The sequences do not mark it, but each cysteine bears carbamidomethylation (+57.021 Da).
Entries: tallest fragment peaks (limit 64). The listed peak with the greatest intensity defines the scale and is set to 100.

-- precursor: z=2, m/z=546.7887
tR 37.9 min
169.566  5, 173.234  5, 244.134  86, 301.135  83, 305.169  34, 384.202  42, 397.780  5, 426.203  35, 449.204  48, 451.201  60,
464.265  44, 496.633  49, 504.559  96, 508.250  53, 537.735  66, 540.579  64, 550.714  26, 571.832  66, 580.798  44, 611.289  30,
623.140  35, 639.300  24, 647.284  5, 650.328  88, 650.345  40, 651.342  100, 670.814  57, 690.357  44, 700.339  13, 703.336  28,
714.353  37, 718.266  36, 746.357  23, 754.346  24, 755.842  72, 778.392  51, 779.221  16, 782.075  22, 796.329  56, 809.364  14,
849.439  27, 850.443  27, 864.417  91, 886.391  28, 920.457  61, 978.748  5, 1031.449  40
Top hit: TAAAQWAAFR
Posterior probability: 99%
Mods: none; Formula: C50H73N15O13; Calculated mass: 1091.5512 Da; Error: +10.6 ppm; Explained intensity: 22%; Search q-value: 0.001; Species: Chlamydomonas reinhardtii; Measured neutral mass: 1091.563 Da; Residues whose order the peaks leave open: T1-A2, A8-R10
Ions assigned: 244.134 is b3 | 426.203 is b5-NH3 | 464.265 is y4 | 611.289 is b6-H2O | 650.345 is y5 | 700.339 is b7 | 754.346 is b8-NH3 | 778.392 is y6 | 849.439 is y7 | 850.443 is y7 iso1 | 920.457 is y8

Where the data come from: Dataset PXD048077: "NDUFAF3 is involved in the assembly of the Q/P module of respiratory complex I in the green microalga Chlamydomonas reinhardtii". The sample derives from Chlamydomonas reinhardtii. Experimental condition: material: purified mitochondria; extract: immunoprecipitation eluate. Digestion was done with trypsin. Spectrometer: Q Exactive.